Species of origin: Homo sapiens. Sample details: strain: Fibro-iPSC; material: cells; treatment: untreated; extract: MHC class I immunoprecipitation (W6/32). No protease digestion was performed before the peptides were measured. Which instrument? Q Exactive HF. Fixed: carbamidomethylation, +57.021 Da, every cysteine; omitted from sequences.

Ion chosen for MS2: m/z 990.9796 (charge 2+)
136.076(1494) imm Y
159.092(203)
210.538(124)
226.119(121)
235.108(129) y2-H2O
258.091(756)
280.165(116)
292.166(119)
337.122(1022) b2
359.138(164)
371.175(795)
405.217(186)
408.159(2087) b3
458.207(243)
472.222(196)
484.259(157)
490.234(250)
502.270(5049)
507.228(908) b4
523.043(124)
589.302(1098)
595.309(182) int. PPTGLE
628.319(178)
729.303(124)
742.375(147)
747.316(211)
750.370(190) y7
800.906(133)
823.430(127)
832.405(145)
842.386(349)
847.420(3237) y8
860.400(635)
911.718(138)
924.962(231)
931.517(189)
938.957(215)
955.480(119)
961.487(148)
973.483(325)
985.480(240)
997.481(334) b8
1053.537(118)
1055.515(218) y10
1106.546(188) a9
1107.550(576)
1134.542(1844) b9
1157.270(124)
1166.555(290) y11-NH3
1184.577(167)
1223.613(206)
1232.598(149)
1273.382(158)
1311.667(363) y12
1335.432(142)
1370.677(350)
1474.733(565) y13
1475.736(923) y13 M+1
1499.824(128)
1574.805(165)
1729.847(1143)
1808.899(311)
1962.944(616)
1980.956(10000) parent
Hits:
1) (ac)-MYAVYKQAHPPTGLEFS | 99%
Modifications: acetylation on the N-terminus
Calculated mass: 1979.9451 Da
Explained intensity: 58%
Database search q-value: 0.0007
From protein: Cleavage and polyadenylation specificity factor subunit 1 (CPSF1, Q10570)
Species: Homo sapiens
Order not fixed by the main ion series: M1-Y2, K6-Q7, P11-S17